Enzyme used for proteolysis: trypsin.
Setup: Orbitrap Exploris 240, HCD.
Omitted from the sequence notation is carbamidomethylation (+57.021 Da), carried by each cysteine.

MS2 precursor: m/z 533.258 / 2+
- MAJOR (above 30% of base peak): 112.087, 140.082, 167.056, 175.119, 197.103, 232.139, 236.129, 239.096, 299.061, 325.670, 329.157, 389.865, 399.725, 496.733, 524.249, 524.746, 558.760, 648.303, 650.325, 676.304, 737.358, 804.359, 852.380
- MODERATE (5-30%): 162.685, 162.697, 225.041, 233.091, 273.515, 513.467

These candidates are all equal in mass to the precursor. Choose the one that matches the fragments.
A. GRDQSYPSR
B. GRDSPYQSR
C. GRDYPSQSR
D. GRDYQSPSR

(B)
Matches (b and y ions) = 5 for A, 8 for B, 6 for C and 5 for D.

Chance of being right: 99%
Peaks accounted for:
- y1, 175.119
- y5, 650.325
- y5 2+, 325.670
- y6, 737.358
- y7, 852.380
- b3, 329.157
- b6, 676.304
- b7, 804.359
- b2-NH3, 197.103
- parent-H2O 2+, 524.249
- parent-NH3 2+, 524.746
- imm. R-NH3, 112.087